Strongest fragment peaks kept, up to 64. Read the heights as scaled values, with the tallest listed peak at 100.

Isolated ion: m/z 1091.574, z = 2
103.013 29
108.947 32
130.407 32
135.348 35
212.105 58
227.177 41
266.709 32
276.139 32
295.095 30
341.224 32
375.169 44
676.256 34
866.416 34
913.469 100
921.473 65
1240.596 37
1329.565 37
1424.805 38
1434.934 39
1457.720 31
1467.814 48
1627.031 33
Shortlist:
1. ILNPNYLNDLVHQMELQK	0.60
Precursor neutral mass: 2181.133 Da
Identified fragments:
- y7, 913.469
- y15 2+, 921.473
- b2, 227.177
- b3, 341.224
- int. PNY, 375.169

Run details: In terms of species, the sample is from Saccharomyces cerevisiae. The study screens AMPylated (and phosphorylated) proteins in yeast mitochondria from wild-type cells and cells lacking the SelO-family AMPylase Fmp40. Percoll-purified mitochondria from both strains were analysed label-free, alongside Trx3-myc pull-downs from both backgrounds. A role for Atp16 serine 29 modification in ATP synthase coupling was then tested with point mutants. The sample: material: mitochondria; genotype: wild type; method: Orbitrap Exploris 480, DDA positive mode. The digesting enzyme was trypsin. Which fragmentation method? HCD.